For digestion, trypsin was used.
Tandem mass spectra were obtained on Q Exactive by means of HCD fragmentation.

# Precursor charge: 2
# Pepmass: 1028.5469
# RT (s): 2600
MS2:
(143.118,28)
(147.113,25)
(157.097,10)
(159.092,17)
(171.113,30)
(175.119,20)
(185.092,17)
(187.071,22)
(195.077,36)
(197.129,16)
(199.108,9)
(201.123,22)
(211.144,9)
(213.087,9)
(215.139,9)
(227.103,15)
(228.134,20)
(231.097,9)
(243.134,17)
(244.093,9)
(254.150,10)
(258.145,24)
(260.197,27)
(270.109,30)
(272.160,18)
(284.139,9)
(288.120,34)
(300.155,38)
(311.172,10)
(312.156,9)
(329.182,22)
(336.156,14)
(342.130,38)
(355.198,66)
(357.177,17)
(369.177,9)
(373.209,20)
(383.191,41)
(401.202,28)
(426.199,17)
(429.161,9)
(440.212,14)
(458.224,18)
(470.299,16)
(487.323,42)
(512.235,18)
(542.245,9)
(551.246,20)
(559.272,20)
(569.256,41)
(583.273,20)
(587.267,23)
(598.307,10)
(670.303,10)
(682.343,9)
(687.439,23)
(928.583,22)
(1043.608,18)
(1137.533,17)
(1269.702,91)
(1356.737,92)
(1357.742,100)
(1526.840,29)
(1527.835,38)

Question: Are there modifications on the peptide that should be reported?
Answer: The answer is no.

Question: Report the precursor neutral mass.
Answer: 2055.079 Da [(m/z − 1.00728) × 2].

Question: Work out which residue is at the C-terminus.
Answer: Lysine, i.e. K.

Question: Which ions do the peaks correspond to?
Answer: y1 at 147.113, y2 at 260.197, y4 at 487.323, y6 at 687.439, y8 at 928.583, y9 at 1043.608, y11 at 1269.702, y12 at 1356.737, y14 at 1526.840, b2 at 231.097, b3 at 288.120, b4 at 401.202, b6 at 587.267, y4-NH3 at 470.299, b2-H2O at 213.087, b3-H2O at 270.109, b4-H2O at 383.191, b5-H2O at 512.235, b6-H2O at 569.256, b7-H2O at 682.343, a4 at 373.209, a6 at 559.272, int GL-CO at 143.118, int SP-CO at 157.097, int GL at 171.113, int SP at 185.092, int EG at 187.071, int PE-CO at 199.108, int IS at 201.123, int LE-CO at 215.139, int PE at 227.103, int QV at 228.134, int LE at 243.134, int TGL-H2O at 254.150, int GIS at 258.145, int TGL at 272.160, int GLE at 300.155, int IQS-H2O at 311.172, int IQS at 329.182, int PED at 342.130, int GISP at 355.198, int DIQ at 357.177, int SPED at 429.161, int PEDIQ at 583.273, int PEDIQS at 670.303, y12 isotope at 1357.742, y14 isotope at 1527.835

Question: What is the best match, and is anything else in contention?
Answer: ETGLEGISPEDIQSIQVLK (99%)

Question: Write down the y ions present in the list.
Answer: y1, y2, y4, y6, y8, y9, y11, y12 and y14.

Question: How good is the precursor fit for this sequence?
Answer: The m/z calculates to 1028.5441, so the error is +2.8 ppm.

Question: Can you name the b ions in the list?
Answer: b2, b3, b4 and b6.

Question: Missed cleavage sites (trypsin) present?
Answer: Count: 0.